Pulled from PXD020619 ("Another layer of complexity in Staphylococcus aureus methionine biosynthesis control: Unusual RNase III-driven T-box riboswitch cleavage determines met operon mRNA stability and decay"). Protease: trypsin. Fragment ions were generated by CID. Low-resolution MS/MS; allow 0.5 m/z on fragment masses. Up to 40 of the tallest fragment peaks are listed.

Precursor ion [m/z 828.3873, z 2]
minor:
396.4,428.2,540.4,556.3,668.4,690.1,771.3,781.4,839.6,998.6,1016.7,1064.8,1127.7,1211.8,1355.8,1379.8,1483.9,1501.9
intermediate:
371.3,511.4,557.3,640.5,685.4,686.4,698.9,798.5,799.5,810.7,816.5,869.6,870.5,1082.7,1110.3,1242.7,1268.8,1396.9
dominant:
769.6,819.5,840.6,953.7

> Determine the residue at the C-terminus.
Lysine, written K.

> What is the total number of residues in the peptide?
A total of 14 residues.

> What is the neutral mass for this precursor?
1654.760 Da, obtained as 2 × (m/z − 1.00728).

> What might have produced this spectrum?
* QMQGEEIAEEDLQK[Label:13C(6)15N(2)] (99%)

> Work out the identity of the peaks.
371.3 is b3-NH3 | 396.4 is y3 | 428.2 is b4-NH3 | 511.4 is y4 | 556.3 is b5-H2O | 557.3 is b5-NH3 | 640.5 is y5 | 685.4 is b6-H2O | 686.4 is b6-NH3 | 690.1 is y12-H2O 2+ | 698.9 is y12 2+ | 769.6 is y6 | 798.5 is b7-H2O | 799.5 is b7-NH3 | 816.5 is b7 | 819.5 is parent-H2O 2+ | 840.6 is y7 | 869.6 is b8-H2O | 870.5 is b8-NH3 | 953.7 is y8 | 998.6 is b9-H2O | 1016.7 is b9 | 1064.8 is y9-H2O | 1082.7 is y9 | 1127.7 is b10-H2O | 1211.8 is y10 | 1242.7 is b11-H2O | 1268.8 is y11 | 1355.8 is b12-H2O | 1379.8 is y12-NH3 | 1396.9 is y12 | 1483.9 is b13-H2O | 1501.9 is b13